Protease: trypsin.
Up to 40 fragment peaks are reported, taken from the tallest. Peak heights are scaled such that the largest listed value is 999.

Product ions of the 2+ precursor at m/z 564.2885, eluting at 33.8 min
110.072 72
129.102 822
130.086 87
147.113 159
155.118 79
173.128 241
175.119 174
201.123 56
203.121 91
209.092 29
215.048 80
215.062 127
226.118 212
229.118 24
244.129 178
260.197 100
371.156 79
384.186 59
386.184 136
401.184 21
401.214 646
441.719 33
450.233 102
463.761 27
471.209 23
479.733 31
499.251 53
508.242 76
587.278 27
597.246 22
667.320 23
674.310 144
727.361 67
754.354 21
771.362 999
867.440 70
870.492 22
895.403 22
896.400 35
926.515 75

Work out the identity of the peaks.
175.119 [y1+ +R], 401.214 [y3+ +PE], 587.278 [y5+ +AD], 674.310 [y6+ +S], 771.362 [y7+ +P], 386.184 [y7++], 450.233 [y8++ +K], 229.118 [b2+ +ID], 727.361 [b7+], 384.186 [y3-NH3+], 441.719 [y8-NH3++], 201.123 [a2+], 244.129 [int(DK)], 371.156 [int(PSAD)]

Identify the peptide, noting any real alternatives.
IDKPSADPER
Probability correct: 99%

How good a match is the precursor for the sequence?
Calculated m/z 564.2882 implies an error of +0.5 ppm.

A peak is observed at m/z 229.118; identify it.
You are looking at b2+ at m/z 229.118, which corresponds to the first 2 residues (ID), charge 1+.

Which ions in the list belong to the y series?
y1, y3, y5, y6, y7 and y8.